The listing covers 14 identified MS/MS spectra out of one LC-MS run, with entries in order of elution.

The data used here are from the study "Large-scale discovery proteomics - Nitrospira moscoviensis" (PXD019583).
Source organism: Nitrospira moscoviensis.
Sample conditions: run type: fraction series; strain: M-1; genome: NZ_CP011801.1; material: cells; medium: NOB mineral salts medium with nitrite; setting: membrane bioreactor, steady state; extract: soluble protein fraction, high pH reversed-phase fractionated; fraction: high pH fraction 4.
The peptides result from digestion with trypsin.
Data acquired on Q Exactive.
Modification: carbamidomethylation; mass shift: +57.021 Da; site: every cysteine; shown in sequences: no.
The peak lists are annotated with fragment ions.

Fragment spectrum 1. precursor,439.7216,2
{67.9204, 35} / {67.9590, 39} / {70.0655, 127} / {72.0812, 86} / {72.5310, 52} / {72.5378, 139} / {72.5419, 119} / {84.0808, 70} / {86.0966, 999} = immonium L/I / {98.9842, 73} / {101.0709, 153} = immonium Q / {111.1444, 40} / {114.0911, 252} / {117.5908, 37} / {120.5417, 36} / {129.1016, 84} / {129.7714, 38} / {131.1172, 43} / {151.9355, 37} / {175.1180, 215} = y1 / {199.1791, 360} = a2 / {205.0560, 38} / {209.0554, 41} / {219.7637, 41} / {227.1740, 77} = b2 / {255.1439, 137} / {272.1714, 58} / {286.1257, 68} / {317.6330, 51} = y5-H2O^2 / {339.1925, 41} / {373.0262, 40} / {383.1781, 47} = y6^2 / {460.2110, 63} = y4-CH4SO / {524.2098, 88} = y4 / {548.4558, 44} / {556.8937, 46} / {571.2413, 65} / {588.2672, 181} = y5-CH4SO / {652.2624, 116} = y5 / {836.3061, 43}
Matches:
1) LLQSM[+15.9949]DR [firm, 99%]
Elemental formula: C35H63N11O13S
Precursor error: -4.7 ppm
Intensity explained: 54%
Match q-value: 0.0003
Neutral mass: 877.429 Da

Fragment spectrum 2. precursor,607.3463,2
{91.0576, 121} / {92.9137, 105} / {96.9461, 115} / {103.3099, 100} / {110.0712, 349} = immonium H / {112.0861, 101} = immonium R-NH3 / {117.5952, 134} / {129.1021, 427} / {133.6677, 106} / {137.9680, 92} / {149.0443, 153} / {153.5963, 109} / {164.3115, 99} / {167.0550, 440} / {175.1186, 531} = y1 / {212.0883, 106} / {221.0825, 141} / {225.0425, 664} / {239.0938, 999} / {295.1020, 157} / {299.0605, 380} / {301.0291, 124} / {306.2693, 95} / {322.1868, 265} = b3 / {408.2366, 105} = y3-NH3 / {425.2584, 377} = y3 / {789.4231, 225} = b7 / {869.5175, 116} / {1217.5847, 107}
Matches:
1) AIHVRPDLHR [good, 90%]
Elemental formula: C53H88N20O13
Precursor error: -4.9 ppm
Intensity explained: 29%
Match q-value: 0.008
Neutral mass: 1212.678 Da

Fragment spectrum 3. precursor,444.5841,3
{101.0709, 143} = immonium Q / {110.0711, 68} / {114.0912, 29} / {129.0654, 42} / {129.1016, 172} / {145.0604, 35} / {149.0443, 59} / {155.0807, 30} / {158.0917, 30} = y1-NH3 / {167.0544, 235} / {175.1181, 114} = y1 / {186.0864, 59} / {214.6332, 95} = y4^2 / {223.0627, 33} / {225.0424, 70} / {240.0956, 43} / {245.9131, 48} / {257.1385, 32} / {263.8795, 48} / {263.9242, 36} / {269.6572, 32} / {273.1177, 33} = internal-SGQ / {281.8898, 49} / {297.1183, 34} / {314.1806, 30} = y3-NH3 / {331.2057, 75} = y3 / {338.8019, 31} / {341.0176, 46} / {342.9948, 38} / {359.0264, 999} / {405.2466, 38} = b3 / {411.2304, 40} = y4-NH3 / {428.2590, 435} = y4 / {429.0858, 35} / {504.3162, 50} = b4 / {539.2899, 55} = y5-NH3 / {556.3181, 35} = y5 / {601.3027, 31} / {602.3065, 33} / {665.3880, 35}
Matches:
1) KIYVSGQQPGVR [firm, 99%]
Elemental formula: C59H98N18O17
Precursor error: -3.9 ppm
Intensity explained: 33%
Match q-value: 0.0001
Neutral mass: 1330.730 Da

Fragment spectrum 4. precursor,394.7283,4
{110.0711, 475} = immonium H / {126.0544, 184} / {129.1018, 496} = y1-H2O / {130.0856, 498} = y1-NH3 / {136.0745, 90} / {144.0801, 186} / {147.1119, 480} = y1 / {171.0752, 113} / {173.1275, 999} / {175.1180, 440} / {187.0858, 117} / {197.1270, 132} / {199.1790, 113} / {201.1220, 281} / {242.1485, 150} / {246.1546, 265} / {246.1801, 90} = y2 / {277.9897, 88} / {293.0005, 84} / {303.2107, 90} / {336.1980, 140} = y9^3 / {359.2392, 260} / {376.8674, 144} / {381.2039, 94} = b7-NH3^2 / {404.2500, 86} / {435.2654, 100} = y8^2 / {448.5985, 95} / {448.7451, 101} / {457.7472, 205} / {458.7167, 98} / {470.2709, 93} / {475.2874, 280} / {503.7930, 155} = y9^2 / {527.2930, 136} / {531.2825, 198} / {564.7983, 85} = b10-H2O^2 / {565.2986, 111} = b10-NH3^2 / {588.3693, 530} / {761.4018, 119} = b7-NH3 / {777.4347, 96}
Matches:
1) QSQLLHARPDIAVK [good, 90%]
Elemental formula: C69H118N22O20
Precursor error: -3.3 ppm
Intensity explained: 33%
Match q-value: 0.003
Neutral mass: 1574.884 Da

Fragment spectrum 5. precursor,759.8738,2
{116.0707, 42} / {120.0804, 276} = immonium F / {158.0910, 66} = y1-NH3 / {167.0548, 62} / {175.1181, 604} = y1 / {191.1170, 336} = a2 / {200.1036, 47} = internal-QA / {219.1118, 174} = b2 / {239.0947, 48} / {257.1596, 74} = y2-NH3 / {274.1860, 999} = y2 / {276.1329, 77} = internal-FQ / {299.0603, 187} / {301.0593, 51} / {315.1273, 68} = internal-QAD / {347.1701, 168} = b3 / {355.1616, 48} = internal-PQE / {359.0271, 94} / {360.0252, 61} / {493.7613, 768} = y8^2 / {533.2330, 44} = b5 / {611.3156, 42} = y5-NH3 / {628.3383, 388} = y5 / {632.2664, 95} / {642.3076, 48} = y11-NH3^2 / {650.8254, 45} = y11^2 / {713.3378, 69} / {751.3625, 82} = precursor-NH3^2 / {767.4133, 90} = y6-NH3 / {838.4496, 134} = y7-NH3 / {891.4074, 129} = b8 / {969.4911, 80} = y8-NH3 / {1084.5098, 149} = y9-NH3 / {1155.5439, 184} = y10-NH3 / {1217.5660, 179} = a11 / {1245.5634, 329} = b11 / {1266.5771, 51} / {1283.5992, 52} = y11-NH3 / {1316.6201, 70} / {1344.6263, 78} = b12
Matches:
1) AFQADMARPQEVR [firm, 99%]
Elemental formula: C64H103N21O20S
Precursor error: -5.2 ppm
Intensity explained: 87%
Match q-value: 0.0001
Neutral mass: 1517.733 Da

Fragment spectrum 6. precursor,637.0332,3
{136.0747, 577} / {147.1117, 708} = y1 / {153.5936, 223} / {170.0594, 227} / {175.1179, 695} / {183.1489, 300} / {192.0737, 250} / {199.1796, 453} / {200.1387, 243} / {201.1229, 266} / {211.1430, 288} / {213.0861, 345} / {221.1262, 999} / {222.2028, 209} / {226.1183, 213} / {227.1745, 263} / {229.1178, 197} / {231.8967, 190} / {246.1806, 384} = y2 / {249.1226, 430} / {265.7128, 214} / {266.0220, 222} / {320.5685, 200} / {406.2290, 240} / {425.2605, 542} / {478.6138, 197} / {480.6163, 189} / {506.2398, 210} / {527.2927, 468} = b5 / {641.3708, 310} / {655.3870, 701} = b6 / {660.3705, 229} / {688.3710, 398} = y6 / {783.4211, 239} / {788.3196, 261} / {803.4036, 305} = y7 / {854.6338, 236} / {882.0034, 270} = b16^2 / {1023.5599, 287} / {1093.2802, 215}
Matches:
1) GREAIKPLLKDPDMVVK [good, 90%]
Elemental formula: C85H149N23O24S
Precursor error: -4.6 ppm
Intensity explained: 24%
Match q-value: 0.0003
Neutral mass: 1908.078 Da

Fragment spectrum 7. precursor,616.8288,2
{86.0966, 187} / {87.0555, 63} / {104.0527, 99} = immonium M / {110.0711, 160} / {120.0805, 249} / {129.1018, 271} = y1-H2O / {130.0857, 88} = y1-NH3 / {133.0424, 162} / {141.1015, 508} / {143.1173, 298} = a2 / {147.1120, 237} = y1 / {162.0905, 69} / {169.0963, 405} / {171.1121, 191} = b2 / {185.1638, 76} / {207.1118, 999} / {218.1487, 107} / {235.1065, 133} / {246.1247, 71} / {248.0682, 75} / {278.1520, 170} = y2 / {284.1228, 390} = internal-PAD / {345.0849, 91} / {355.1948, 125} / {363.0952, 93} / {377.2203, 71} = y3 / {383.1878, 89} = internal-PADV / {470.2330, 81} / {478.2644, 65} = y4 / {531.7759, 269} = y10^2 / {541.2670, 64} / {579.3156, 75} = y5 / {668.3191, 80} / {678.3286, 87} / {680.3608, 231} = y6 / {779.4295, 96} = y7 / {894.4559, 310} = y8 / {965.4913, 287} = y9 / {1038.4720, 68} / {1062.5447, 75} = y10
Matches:
1) VAPADVTTTVMK [firm, 99%]
Elemental formula: C53H93N13O18S
Precursor error: -4.2 ppm
Intensity explained: 46%
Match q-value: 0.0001
Neutral mass: 1231.643 Da

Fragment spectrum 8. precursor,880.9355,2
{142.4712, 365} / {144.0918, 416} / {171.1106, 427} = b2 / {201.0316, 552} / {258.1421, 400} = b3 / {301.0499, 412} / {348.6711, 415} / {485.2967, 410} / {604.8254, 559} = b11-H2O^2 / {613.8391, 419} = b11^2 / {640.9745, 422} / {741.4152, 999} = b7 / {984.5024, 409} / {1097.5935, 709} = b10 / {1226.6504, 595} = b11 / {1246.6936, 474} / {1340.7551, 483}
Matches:
1) IGSVEVRPMKELGCAD [good, 90%]
Elemental formula: C73H125N21O25S2
Precursor error: -1.8 ppm
Intensity explained: 49%
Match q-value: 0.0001
Neutral mass: 1759.856 Da

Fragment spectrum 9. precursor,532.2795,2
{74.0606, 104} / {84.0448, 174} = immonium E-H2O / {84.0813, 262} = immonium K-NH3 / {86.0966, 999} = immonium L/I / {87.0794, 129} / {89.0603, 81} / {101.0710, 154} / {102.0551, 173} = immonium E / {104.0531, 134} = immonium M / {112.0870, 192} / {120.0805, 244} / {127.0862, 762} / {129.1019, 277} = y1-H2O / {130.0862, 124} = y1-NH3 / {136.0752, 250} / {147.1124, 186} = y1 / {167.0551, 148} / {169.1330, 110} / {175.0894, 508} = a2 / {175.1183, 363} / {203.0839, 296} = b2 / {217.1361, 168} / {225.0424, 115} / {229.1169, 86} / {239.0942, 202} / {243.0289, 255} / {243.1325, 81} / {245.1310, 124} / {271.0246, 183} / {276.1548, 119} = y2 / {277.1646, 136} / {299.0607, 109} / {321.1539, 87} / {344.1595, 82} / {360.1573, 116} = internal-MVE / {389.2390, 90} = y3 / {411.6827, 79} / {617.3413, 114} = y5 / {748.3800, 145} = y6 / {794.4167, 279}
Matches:
1) AMLMVELEK [firm, 99%]
Elemental formula: C46H82N10O14S2
Precursor error: -0.8 ppm
Intensity explained: 45%
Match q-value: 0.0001
Neutral mass: 1062.544 Da

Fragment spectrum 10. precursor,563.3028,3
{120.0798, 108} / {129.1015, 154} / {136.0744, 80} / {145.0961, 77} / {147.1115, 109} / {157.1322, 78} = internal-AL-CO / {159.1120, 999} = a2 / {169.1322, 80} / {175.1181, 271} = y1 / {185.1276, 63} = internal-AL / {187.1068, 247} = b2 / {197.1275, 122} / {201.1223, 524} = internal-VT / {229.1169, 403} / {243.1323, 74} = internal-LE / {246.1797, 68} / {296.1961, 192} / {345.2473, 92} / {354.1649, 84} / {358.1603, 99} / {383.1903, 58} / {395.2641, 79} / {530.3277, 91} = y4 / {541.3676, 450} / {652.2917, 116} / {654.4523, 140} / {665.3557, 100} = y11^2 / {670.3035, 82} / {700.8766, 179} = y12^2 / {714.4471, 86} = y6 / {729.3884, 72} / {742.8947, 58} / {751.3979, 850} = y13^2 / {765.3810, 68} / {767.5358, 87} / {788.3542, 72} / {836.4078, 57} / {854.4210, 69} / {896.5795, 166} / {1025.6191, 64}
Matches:
1) SVTANTREDALELLR [good, 90%]
Elemental formula: C70H122N22O26
Precursor error: -2.1 ppm
Intensity explained: 52%
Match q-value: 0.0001
Neutral mass: 1686.887 Da
Looks chimeric with: VEEILPVVVK [z=2] - y1 (147.1115), b2 (229.1169), y2 (246.1797), y3 (345.2473), b3 (358.1603), y5 (541.3676), y6 (654.4523), y7 (767.5358), y8 (896.5795), y9 (1025.6191)

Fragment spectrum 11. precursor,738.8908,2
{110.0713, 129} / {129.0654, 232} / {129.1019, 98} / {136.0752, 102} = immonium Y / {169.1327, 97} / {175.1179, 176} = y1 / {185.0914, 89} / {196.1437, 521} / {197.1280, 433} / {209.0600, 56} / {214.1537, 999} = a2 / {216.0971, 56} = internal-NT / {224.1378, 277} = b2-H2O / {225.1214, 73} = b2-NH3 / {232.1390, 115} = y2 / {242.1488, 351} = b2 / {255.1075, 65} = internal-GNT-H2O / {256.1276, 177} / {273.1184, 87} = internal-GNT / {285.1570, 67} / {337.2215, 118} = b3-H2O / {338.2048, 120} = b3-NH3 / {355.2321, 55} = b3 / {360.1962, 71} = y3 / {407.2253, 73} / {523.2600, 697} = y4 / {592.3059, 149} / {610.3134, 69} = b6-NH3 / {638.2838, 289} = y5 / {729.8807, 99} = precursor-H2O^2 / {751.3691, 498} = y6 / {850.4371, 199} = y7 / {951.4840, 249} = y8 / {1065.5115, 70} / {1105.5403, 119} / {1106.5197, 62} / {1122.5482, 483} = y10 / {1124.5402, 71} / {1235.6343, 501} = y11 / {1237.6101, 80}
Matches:
1) QILGNTVLDYQGR [firm, 99%]
Elemental formula: C64H105N19O21
Precursor error: -4.2 ppm
Intensity explained: 69%
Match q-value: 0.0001
Neutral mass: 1475.767 Da

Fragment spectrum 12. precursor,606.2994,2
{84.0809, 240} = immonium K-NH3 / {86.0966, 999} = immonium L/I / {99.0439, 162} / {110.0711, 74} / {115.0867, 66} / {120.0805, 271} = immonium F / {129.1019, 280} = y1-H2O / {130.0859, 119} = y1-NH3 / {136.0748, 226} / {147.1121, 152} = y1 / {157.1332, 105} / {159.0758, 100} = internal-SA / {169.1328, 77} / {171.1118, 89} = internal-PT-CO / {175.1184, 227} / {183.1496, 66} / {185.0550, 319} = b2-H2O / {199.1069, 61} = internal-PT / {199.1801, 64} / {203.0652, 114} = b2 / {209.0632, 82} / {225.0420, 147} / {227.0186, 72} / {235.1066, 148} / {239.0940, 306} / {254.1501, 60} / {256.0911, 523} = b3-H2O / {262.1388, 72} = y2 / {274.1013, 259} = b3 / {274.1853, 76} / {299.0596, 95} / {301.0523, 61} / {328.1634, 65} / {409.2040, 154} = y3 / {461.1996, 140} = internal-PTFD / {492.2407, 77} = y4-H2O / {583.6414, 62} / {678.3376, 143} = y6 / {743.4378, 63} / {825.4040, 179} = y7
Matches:
1) DSALFAPTFDK [firm, 99%]
Elemental formula: C56H82N12O18
Precursor error: -2.3 ppm
Intensity explained: 65%
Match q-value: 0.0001
Neutral mass: 1210.584 Da

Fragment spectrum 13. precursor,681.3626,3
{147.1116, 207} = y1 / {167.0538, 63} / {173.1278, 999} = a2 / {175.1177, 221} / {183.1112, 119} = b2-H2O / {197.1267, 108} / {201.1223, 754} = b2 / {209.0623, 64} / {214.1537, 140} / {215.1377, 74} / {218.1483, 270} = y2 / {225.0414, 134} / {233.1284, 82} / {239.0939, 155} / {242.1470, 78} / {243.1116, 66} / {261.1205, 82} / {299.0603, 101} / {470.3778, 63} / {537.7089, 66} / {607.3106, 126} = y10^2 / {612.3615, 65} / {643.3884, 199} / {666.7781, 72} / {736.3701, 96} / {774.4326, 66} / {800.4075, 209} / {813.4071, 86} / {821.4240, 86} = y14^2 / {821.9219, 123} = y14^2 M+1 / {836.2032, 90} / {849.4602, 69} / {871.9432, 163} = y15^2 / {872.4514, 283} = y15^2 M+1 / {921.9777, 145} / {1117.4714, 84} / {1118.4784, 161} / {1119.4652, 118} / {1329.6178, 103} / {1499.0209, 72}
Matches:
1) SLVTSLLDHERIETTEAK [good, 90%]
Elemental formula: C87H148N24O32
Precursor error: -1.6 ppm
Intensity explained: 50%
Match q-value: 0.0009
Neutral mass: 2041.066 Da

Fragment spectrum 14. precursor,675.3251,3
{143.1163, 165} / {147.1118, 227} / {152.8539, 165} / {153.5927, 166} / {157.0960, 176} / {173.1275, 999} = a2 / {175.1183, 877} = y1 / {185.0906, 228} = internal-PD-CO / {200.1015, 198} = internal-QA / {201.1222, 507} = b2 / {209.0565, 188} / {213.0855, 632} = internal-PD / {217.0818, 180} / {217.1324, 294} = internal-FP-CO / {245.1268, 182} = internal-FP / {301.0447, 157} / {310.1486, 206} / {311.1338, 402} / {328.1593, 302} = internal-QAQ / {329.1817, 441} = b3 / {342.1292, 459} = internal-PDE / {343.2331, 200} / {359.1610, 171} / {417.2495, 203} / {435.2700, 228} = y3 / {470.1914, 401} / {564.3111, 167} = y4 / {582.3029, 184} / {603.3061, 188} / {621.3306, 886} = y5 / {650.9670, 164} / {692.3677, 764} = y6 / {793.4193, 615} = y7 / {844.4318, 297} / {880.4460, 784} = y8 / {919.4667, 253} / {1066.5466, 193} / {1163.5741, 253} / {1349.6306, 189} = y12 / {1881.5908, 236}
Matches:
1) TVQAQFPDEQSTAGEFLR [firm, 99%]
Elemental formula: C88H134N24O31
Precursor error: -5.5 ppm
Intensity explained: 65%
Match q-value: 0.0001
Neutral mass: 2022.953 Da